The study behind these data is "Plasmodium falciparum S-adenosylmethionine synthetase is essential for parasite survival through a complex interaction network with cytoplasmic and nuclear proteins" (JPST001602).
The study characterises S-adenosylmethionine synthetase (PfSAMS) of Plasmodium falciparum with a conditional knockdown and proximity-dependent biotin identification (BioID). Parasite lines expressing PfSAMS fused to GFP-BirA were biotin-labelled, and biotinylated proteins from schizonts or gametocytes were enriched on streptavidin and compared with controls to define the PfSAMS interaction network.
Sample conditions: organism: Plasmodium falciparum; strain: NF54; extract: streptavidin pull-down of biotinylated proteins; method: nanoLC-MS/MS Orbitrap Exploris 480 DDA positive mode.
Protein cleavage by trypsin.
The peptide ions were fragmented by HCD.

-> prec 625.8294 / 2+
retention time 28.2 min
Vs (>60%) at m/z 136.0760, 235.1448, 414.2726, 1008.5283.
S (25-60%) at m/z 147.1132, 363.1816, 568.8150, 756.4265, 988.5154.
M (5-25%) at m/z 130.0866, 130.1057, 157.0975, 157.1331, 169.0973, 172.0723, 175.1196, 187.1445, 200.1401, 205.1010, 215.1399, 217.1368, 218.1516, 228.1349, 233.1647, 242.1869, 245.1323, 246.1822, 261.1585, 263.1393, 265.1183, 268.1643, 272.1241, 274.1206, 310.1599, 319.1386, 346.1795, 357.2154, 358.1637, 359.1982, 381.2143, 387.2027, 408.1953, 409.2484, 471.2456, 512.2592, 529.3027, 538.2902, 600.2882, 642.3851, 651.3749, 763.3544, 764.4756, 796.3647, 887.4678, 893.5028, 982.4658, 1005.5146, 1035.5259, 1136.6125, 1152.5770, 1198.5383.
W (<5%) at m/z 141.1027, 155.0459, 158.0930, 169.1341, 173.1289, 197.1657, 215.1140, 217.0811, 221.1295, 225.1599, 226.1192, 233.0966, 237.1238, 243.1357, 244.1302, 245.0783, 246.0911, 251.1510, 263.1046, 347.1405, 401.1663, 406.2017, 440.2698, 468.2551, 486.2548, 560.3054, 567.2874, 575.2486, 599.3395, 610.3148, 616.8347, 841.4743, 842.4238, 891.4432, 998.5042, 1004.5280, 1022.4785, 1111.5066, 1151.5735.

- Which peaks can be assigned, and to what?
  y1: 147.1132
y2: 246.1822
y4: 414.2726
y5: 529.3027
y6: 642.3851
y7: 756.4265
y8: 887.4678
y9: 988.5154
y10: 1151.5735
b2: 263.1393
y1-NH3: 130.0866
y10-H2O^2: 567.2874
b2-H2O: 245.1323
b3-H2O: 346.1795
a2: 235.1448
int. PA-CO: 141.1027
int. PA: 169.0973
int. NL-CO: 200.1401
int. TM-CO: 205.1010
int. NL: 228.1349
int. TM: 233.0966
int. YT-CO: 237.1238
int. MN: 246.0911
int. YT: 265.1183
int. PAV: 268.1643
int. TMN: 347.1405
Y immonium: 136.0760
y10 isotope: 1152.5770

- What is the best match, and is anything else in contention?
  VYTMNLDPAVK - 0.99
Probable second peptide in the scan: LKDEILEYVK/2 at m/z 625.36, with b2 242.1869, b3 357.2154, y3 409.2484, b4 486.2548, y4 538.2902, b5 599.3395, y5 651.3749, b7 841.4743, y7 893.5028, b8 1004.5280, y8 1008.5283